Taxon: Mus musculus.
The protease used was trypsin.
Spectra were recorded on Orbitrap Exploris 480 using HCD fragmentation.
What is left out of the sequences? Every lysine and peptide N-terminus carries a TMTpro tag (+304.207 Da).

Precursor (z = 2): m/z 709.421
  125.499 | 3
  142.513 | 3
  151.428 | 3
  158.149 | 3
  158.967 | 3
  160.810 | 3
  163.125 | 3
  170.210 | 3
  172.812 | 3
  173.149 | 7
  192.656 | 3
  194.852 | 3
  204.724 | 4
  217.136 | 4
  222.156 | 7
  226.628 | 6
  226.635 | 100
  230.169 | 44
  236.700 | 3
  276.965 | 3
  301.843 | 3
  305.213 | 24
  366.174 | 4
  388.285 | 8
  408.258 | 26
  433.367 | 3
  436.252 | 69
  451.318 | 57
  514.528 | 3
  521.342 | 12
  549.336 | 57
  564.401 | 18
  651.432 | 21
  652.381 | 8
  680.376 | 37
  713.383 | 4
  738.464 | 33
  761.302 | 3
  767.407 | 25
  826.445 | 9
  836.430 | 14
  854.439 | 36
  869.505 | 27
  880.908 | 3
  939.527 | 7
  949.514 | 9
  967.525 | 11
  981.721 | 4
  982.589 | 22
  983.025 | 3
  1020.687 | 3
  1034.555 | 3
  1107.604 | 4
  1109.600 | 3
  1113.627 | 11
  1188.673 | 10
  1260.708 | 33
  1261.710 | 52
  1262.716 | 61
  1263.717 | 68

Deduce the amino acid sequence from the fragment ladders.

The precursor sits at m/z 709.421 with charge 2+, so the neutral mass is 1416.827 Da.

Start at 19.018 (water plus a proton) and follow the y series from the C-terminus:
y1 451.318: +432.300 = K(+304.21)
y2 564.401: +113.083 = L/I
y3 651.432: +87.031 = S
y4 738.464: +87.032 = S
y5 869.505: +131.041 = M
y6 982.589: +113.084 = L/I
Taking the last y ion from MH+ leaves 435.25 = M with the terminal +304.21

The b series goes from the N-terminus, and its starting value is a proton (1.007):
b1 436.252: +435.245 = M with the terminal +304.21
b2 549.336: +113.084 = L/I
b3 680.376: +131.040 = M
b4 767.407: +87.031 = S
b5 854.439: +87.032 = S
b6 967.525: +113.086 = L/I
Remainder from the last b ion to MH+ minus water: 432.30 = K(+304.21)

Result: MLMSSIK, 1416.833 Da (calculated). These steps cannot tell L from I.

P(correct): 0.99
Assigned peaks:
| m/z | ion |
|---|---|
| 305.213 | whole tag |
| 408.258 | a1 |
| 436.252 | b1 |
| 451.318 | y1 |
| 521.342 | a2 |
| 549.336 | b2 |
| 564.401 | y2 |
| 651.432 | y3 |
| 652.381 | a3 |
| 680.376 | b3 |
| 738.464 | y4 |
| 767.407 | b4 |
| 826.445 | a5 |
| 836.430 | b5-H2O |
| 854.439 | b5 |
| 869.505 | y5 |
| 939.527 | a6 |
| 949.514 | b6-H2O |
| 967.525 | b6 |
| 982.589 | y6 |